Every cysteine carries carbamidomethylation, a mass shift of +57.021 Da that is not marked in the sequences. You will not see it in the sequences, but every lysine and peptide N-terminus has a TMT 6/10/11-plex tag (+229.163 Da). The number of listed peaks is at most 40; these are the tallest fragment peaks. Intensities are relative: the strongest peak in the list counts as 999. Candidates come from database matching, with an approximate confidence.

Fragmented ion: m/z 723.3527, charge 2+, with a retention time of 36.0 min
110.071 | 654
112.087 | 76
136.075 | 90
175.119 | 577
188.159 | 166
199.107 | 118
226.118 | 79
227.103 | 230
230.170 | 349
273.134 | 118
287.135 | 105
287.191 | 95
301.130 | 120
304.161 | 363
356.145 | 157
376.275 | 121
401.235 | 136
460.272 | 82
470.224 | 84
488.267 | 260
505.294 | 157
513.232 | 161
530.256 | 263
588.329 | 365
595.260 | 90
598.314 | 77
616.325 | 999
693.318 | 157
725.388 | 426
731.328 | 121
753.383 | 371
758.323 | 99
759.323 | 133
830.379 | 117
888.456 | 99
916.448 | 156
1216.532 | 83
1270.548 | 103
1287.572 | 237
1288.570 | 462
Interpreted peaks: y1 +R (175.119), y2 +E (304.161), y4 +PE (530.256), y5 +Y (693.318), y6 +H (830.379), b1 +G (287.191), b3 +GG (401.235), b4 +S (488.267), b5 +Q (616.325), b6 +H (753.383), b7 +Y (916.448), y2-NH3 (287.135), y4-NH3 (513.232), b5-H2O (598.314), a4 (460.272), a5 (588.329), a6 (725.388), a7 (888.456), internal PE-CO (199.107), internal PE (227.103), internal HY-CO (273.134), internal HY (301.130), internal PEE (356.145), immonium H (110.071), immonium R-NH3 (112.087), immonium Y (136.075), whole tag (230.170)
Call: GGGSQHYPEER
Match probability: 0.99
Mods: only the fixed ones | Precursor error: +0.7 ppm | Cleavages seen: 8 of 10 | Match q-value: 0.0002 | Protein match: SAFB-like transcription modulator (SLTM, Q9NWH9) | Location: 941-951 | Organism: Homo sapiens | Observed mass: 1444.691 Da | Order taken from the database: P8-E9

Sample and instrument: Species sampled: Homo sapiens. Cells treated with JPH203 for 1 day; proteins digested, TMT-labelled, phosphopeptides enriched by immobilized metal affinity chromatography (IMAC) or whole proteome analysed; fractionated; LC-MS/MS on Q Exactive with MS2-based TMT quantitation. Recorded for this sample: strain: KKU-213; material: biliary tract cancer cells; extract: whole proteome. The protease here was trypsin. The measurements were made on Q Exactive.